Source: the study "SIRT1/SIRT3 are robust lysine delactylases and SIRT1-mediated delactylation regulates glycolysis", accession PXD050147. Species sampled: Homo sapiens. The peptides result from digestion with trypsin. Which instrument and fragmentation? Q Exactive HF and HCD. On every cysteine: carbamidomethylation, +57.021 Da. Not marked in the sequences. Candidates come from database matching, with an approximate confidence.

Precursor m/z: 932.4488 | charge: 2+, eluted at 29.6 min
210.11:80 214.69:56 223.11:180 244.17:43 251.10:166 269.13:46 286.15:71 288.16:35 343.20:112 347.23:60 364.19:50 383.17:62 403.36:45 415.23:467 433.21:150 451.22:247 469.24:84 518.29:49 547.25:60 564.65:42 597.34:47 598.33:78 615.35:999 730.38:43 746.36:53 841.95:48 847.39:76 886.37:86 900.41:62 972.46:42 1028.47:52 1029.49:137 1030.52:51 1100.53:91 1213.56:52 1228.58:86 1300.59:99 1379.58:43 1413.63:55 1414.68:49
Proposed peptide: SYLSGGAGAAGGGGADPGNK(lac)K
Confidence in the match: highly likely, 90%
Modified residues: lactylation on K20; Chemical formula: C77H122N24O30; Calculated mass: 1862.8759 Da; Error: +3.8 ppm; Share of listed intensity explained: 60%; Backbone bonds with an ion: 11 of 20; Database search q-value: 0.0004; Organism: Homo sapiens; Neutral mass: 1862.883 Da; Order taken from the database: S1-Y2, G5-A7, G8-A9, G12-A15, G18-N19, K20-K21
Fragment ions: y5+ 615.35; b4+ 451.22; a2+ 223.11; b2+ 251.10; b4-H2O+ 433.21; y11+ 1029.49; y12+ 1100.53; y14+ 1228.58; PGNK(lac) internal 469.24; y5-NH3+ 598.33; y2+ 347.23; b6-H2O+ 547.25; b9-H2O+ 746.36; b3+ 364.19; y4+ 518.29; PGN internal 269.13; y6+ 730.38; y10+ 972.46